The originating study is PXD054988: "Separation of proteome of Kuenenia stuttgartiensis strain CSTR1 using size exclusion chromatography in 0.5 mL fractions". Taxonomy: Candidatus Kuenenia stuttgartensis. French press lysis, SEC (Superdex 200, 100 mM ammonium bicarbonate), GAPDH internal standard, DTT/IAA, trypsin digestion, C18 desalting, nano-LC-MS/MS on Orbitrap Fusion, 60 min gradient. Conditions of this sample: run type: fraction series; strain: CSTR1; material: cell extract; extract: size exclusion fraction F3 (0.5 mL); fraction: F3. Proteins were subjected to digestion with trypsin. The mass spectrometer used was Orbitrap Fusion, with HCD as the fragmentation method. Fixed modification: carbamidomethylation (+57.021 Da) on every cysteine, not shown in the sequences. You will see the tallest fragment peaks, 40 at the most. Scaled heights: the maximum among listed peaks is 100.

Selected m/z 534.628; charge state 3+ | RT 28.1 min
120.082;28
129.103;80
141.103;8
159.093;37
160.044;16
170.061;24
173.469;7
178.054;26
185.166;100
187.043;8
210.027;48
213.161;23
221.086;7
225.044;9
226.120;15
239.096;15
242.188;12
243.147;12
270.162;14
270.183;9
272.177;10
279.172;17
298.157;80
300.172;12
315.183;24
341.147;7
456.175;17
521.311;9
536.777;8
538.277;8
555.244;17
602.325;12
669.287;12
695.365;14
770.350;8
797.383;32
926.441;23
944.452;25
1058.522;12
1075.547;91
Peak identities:
279.172  y2
521.311  y4
1075.547  y9
538.277  y9 2+
602.325  y10 2+
695.365  y11 2+
213.161  b2
1058.522  y9-NH3
185.166  a2
341.147  int PNE
456.175  int PNED
555.244  int PNEDV
669.287  int PNEDVN
120.082  imm. F
159.093  imm. W
Candidates:
- VLWKPNEDVNKFL - 90%
Share of listed intensity explained: 43% | Protein match: Putative NAD(P) oxidoreductase, FAD-containing subunit (KsCSTR_29670, Q1Q5P1) | Species: Kuenenia stuttgartiensis | Residues the ladder does not order: V1-L2, P5-V9, N10-K11, F12-L13